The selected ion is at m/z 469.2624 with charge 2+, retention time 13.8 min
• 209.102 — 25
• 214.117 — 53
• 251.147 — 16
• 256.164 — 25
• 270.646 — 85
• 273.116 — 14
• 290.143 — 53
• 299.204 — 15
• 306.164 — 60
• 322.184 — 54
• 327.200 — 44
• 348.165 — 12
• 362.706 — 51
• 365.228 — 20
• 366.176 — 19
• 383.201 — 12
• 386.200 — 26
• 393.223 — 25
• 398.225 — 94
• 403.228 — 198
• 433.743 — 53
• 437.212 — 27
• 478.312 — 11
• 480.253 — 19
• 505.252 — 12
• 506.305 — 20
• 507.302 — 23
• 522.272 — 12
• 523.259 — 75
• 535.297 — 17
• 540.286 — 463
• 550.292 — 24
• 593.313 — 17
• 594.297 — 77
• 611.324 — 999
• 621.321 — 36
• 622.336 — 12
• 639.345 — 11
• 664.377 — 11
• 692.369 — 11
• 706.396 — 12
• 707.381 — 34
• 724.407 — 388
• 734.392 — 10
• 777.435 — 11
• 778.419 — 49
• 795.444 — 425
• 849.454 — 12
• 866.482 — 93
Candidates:
1. AAALAHLDR	99%
Elemental formula: C40H68N14O12
Calculated monoisotopic mass: 936.5141 Da
Matched intensity: 94%
Cleavages seen: 7 of 8
Observed mass: 936.510 Da
Residues whose order the peaks leave open: D8-R9
Peaks accounted for: y2 +DR = 290.143 | y3 +L = 403.228 | y4 +H = 540.286 | y4(2+) = 270.646 | y5 +A = 611.324 | y5(2+) = 306.164 | y6 +L = 724.407 | y6(2+) = 362.706 | y7 +A = 795.444 | y7(2+) = 398.225 | y8 +A = 866.482 | y8(2+) = 433.743 | b3 +AAA = 214.117 | b4 +L = 327.200 | b6 +AH = 535.297 | y2-17 = 273.116 | y3-17 = 386.200 | y4-18 = 522.272 | y4-17 = 523.259 | y5-18 = 593.313 | y5-17 = 594.297 | y6-18 = 706.396 | y6-17 = 707.381 | y7-18 = 777.435 | y7-17 = 778.419 | y8-17 = 849.454 | a4 = 299.204 | a6 = 507.302 | int(AH) = 209.102 | int(HL) = 251.147 | int(AAL) = 256.164 | int(LAH) = 322.184 | int(HLD) = 366.176 | int(ALAH) = 393.223 | int(AHLD) = 437.212

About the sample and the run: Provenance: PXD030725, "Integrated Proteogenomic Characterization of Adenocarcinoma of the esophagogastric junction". Sample origin: Homo sapiens. The sample: material: esophagogastric junction tissue. Enzymatic digestion was performed using trypsin. The data come from autoflex.